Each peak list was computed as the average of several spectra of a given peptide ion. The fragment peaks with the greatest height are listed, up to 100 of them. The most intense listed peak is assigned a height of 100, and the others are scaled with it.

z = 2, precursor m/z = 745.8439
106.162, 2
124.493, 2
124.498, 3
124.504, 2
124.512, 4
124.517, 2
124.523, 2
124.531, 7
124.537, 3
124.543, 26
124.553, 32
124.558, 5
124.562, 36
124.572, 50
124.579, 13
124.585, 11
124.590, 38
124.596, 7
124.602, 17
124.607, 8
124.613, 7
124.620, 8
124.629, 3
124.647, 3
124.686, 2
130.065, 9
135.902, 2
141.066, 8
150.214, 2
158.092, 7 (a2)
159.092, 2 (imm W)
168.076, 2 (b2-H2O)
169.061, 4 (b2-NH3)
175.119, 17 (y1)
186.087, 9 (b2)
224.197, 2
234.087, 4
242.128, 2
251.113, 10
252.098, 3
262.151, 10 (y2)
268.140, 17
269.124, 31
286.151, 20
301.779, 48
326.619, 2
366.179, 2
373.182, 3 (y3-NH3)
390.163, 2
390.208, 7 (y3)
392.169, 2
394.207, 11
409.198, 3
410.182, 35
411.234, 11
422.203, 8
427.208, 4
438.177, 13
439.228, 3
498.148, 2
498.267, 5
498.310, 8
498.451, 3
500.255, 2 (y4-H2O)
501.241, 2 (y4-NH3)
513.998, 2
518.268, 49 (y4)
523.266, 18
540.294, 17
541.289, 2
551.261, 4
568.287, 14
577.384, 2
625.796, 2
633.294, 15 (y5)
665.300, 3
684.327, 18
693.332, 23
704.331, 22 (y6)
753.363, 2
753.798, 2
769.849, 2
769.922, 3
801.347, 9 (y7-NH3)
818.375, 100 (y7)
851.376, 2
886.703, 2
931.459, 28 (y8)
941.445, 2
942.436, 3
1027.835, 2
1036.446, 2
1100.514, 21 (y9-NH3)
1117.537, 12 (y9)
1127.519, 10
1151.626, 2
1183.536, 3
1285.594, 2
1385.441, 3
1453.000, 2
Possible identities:
1. QGM(cam)WLNADQQSR, leaning
2. (cam)-QGMWLNADQQSR, doubtful
The doubt is over which residue is modified.
Protein: Aerobic glycerol-3-phosphate dehydrogenase (glpD, P13035)
Protein positions: 473-484

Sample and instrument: Taxonomy: Escherichia coli. Fragment ions were generated by HCD.